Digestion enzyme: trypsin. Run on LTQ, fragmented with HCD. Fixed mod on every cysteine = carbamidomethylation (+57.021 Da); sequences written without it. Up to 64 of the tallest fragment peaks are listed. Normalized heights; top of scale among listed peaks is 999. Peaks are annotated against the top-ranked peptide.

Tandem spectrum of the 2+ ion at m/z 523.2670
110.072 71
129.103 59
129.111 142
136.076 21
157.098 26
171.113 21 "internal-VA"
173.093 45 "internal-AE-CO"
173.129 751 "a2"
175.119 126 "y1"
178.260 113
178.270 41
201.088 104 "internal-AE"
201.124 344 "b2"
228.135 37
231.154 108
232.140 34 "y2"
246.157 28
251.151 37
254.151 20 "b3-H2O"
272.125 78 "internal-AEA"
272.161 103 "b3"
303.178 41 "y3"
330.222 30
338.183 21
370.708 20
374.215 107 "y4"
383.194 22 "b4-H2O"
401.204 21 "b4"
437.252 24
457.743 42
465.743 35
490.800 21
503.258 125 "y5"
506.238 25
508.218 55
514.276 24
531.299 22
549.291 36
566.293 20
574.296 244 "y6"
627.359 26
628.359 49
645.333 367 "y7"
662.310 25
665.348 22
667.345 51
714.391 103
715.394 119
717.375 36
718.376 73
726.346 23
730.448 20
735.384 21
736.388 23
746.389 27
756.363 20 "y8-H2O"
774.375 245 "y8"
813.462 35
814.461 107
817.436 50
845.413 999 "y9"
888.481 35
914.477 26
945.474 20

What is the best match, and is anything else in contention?
TVAEAAEAAGR
Est. probability: 99%
Also possible: nothing close

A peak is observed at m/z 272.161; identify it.
The identity of the m/z 272.161 peak is b3: the first 3 residues (TVA), charge 1+.

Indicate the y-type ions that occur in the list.
y1, y2, y3, y4, y5, y6, y7, y8 and y9.

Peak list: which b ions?
b2, b3 and b4.